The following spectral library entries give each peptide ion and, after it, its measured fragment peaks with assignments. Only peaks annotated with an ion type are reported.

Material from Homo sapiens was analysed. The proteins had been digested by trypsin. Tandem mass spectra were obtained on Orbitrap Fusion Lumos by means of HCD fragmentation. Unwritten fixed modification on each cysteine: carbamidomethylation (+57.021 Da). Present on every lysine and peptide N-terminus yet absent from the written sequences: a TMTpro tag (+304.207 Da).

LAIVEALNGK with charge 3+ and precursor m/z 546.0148
157.134 55 AI-CO internal
173.092 16 EA-CO internal
183.076 16 EA-H2O internal
185.128 25 AI internal
201.087 18 EA internal
201.123 19 VE-CO internal
228.134 35 LN internal
229.118 164 VE internal
300.155 14 VEA internal
305.215 56 whole tag
359.725 27 y4-NH3 2+
390.305 15 a1
418.299 117 b1
451.321 145 y1
489.336 332 b2
508.342 412 y2
574.426 46 a3
602.420 999 b3
605.358 230 y3-NH3
622.385 533 y3
701.488 485 b4
718.442 85 y4-NH3
735.469 82 y4
789.479 43 y5-NH3
802.537 14 a5
806.506 22 y5
830.531 327 b5
901.568 302 b6
918.520 18 y6-NH3
1014.650 17 b7
Estimated confidence: 0.99

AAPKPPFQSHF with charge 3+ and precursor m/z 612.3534
110.071 360 immonium H
120.081 33 immonium F
197.103 58 SH-CO internal
225.098 145 SH internal
285.135 56 y2-H2O
303.145 263 y2
305.215 57 whole tag
342.181 29 PPF internal
348.257 30 a1
376.252 115 b1
390.177 105 y3
447.289 205 b2
470.240 125 PPFQ internal
488.826 999 b4 2+
518.236 30 y4
530.363 69 PK internal
537.352 48 b5 2+
557.272 71 PPFQS internal
601.400 42 APK internal
659.413 201 b7 2+
694.331 27 PPFQSH internal
694.886 38 y9 2+
723.442 220 b8 2+
757.952 88 b9-H2O 2+
762.358 46 y6
766.958 179 b9 2+
841.398 26 y7-H2O
859.409 377 y7
976.644 57 b4
Estimated confidence: 0.99